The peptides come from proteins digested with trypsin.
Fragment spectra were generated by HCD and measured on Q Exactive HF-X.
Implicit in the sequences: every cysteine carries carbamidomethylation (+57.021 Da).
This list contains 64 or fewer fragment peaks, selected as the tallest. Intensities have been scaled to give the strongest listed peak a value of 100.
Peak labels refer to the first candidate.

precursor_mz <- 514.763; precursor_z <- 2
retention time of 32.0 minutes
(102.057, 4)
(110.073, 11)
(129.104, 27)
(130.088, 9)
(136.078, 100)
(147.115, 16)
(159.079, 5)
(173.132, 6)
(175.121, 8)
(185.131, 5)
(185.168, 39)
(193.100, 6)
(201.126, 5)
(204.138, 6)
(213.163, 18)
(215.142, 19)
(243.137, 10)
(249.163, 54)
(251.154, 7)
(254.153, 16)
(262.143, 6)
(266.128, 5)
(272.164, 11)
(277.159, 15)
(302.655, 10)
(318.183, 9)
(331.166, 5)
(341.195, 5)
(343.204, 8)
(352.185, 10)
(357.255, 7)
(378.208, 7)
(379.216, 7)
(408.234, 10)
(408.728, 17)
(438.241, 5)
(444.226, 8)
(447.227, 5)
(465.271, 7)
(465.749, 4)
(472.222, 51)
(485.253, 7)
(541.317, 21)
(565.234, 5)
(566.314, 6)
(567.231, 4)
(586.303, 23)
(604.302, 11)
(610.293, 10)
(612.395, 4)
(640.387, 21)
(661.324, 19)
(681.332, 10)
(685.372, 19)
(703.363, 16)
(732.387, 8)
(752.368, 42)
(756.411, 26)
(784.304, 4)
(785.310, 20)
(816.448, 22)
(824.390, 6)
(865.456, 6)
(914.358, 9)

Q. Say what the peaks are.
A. 147.115 is y1 +K, 318.183 is y3 +GN, 447.227 is y4 +E, 610.293 is y5 +Y, 681.332 is y6 +A, 752.368 is y7 +A, 865.456 is y8 +L, 277.159 is b2 +YL, 129.104 is y1-H2O, 130.088 is y1-NH3, 249.163 is a2, 102.057 is Imm-E, 136.078 is Imm-Y

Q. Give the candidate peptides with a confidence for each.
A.
1. YLAAYEGNK, 99%